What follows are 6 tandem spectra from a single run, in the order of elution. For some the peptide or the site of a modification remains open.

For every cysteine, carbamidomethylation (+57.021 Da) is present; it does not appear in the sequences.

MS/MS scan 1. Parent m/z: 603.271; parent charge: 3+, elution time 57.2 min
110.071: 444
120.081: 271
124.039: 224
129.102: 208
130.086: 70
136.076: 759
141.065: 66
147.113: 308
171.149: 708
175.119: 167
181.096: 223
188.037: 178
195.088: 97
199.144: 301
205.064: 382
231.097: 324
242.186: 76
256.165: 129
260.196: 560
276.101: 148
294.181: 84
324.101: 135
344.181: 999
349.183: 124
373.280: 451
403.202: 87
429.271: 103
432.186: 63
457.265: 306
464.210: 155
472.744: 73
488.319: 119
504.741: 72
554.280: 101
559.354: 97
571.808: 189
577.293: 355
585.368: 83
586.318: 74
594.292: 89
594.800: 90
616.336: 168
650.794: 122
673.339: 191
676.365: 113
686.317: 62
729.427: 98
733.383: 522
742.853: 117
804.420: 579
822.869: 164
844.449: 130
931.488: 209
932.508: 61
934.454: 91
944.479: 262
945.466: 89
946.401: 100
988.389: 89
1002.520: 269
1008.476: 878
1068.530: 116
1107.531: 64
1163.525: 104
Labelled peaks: 147.113 [y1]; 294.181 [y2]; 673.339 [y6]; 934.454 [y9]; 1163.525 [y12]; 650.794 [y13²⁺]; 686.317 [y14²⁺]; 742.853 [y15²⁺]; 822.869 [y16²⁺]; 324.101 [b2]; 988.389 [b10]; 129.102 [y1-H2O]; 130.086 [y1-NH3]; 110.071 [imm(H)]; 120.081 [imm(F)]; 136.076 [imm(Y)]
Shortlist:
1) YCLAHGGN[Deamidated]GGFGNAHFK - 0.95
Theoretical neutral mass: 1806.7896 Da
Intensity explained: 23%
Bonds covered: 10 of 16
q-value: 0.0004
Residues the ladder does not order: G6-N8, G12-H15

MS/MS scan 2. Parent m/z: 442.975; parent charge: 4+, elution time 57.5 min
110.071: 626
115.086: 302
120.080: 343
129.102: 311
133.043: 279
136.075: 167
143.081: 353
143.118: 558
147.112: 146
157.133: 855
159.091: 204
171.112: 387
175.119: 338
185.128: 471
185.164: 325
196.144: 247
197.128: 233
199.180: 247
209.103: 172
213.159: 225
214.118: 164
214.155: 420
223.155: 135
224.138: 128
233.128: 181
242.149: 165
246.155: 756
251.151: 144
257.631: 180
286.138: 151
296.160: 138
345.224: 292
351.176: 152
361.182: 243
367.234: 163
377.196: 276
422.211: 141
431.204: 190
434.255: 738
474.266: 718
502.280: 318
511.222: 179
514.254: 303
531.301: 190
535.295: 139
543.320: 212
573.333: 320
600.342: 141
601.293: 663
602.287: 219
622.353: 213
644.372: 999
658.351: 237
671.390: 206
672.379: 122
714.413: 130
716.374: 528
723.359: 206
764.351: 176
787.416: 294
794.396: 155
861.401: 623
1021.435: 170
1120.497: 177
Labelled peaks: 175.119 [y1]; 377.196 [y3]; 514.254 [y4]; 257.631 [y4²⁺]; 601.293 [y5]; 764.351 [y6]; 861.401 [y7]; 431.204 [y7²⁺]; 1021.435 [y8]; 511.222 [y8²⁺]; 1120.497 [y9]; 185.128 [b2]; 535.295 [b6]; 157.133 [a2]; 214.118 [internal AAA]; 351.176 [internal AAAH]; 110.071 [imm(H)]; 133.043 [imm(C(cam))]; 136.075 [imm(Y)]
Shortlist:
1) LAAAAHIVCPYSHAMR with an M+1 precursor - 0.99
Theoretical neutral mass: 1766.8709 Da
Intensity explained: 32%
Bonds covered: 10 of 15
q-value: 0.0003
Residues the ladder does not order: L1-A2, A3-H6, A14-M15

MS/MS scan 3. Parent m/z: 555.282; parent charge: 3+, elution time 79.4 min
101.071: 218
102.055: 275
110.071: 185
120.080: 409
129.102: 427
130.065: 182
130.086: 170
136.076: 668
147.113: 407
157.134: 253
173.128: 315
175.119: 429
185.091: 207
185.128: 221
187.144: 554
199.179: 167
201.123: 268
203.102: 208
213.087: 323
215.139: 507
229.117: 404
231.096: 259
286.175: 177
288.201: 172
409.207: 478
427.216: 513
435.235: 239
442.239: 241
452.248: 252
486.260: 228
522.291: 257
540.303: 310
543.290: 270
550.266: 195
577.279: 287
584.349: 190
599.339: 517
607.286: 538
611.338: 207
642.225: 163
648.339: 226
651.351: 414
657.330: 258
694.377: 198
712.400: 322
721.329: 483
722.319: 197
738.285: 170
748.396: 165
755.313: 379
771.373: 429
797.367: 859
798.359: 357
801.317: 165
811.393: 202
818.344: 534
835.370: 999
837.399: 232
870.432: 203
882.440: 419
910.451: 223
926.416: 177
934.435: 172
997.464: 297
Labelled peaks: 175.119 [y1]; 288.201 [y2]; 435.235 [y3]; 550.266 [y4]; 607.286 [y5]; 721.329 [y6]; 835.370 [y7]; 934.435 [y8]; 231.096 [b2]; 543.290 [y5-CH4SO]; 657.330 [y6-CH4SO]; 771.373 [y7-CH4SO]; 818.344 [y7-NH3]; 213.087 [b2-H2O]; 427.216 [b4-H2O]; 540.303 [b5-H2O]; 611.338 [b6-H2O]; 712.400 [b7-H2O]; 102.055 [a1]; 203.102 [a2]; 286.175 [internal TIA]
Shortlist:
1) ETLTIATVNNGDM[Oxidation]IR - 0.99
Theoretical neutral mass: 1662.8247 Da
Intensity explained: 36%
Bonds covered: 9 of 14
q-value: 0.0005
Residues the ladder does not order: E1-T2, L3-T7

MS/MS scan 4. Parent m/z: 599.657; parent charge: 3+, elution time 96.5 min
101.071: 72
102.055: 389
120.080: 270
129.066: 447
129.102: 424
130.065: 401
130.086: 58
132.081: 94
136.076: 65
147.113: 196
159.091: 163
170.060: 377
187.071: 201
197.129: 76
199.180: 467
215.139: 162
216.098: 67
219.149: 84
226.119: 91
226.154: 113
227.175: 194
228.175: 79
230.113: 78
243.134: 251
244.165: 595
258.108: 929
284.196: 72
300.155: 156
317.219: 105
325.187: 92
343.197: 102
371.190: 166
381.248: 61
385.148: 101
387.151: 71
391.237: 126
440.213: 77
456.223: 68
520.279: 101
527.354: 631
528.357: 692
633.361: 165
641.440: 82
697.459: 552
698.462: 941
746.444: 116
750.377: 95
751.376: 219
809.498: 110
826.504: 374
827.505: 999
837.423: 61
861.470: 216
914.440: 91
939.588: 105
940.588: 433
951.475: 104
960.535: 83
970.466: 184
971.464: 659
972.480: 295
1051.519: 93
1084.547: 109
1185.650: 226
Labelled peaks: 147.113 [y1]; 244.165 [y2]; 391.237 [y3]; 520.279 [y4]; 633.361 [y5]; 746.444 [y6]; 861.470 [y7]; 960.535 [y8]; 1185.650 [y10]; 385.148 [b3]; 837.423 [b7]; 1051.519 [b9]; 129.102 [y1-H2O]; 130.086 [y1-NH3]; 226.154 [y2-H2O]; 101.071 [imm(Q)]; 102.055 [imm(E)]; 120.080 [imm(F)]; 159.091 [imm(W)]
Shortlist:
1) WTN[Ammonia-loss]VKPQVDLIEFPK - 0.70

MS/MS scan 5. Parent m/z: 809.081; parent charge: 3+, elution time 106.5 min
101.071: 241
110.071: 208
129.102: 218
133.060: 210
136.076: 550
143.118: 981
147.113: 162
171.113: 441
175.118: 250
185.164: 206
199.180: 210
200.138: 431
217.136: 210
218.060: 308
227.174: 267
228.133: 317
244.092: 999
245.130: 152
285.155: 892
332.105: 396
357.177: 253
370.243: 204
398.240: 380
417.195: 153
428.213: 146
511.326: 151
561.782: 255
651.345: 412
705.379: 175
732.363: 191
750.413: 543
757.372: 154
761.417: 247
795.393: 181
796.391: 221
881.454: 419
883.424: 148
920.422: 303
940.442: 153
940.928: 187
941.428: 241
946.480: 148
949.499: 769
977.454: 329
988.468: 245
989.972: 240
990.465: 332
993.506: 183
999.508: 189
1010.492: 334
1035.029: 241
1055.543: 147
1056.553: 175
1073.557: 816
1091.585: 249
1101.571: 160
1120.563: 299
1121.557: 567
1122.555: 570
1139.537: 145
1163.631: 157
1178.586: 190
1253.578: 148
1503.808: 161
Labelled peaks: 147.113 [y1]; 705.379 [y7]; 949.499 [y9]; 1163.631 [y11]; 999.508 [y18²⁺]; 1035.029 [y19²⁺]; 244.092 [b2]; 357.177 [b3]; 428.213 [b4]; 129.102 [y1-H2O]; 200.138 [y2-H2O]; 101.071 [imm(Q)]; 136.076 [imm(Y)]
Shortlist:
1) DQIAYGEEQ[Deamidated]KVTIPFTALSDAK - 0.55
2) DQIAYGEEQKVTIPFTALSDAK with an M+1 precursor - 0.35
Protein's organism: Rhizobium johnstonii

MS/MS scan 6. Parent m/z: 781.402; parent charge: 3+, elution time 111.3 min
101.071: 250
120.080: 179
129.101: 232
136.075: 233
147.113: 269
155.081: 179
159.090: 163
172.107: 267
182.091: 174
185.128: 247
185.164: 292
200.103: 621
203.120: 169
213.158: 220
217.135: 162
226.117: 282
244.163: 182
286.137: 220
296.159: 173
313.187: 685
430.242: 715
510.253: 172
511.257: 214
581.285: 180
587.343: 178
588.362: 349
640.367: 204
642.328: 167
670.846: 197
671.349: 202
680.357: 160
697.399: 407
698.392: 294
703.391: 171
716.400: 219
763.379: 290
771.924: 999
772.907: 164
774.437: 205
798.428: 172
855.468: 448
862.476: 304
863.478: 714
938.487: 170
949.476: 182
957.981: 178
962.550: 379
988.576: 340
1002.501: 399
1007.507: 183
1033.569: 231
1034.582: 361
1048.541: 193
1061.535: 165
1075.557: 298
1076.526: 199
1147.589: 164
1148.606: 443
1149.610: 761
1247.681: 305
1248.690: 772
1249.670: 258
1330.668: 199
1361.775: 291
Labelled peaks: no assignments
Shortlist: unassigned

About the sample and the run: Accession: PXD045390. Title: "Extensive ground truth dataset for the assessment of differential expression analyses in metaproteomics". Digestion was done with trypsin. Acquired on Orbitrap Exploris 480 with HCD.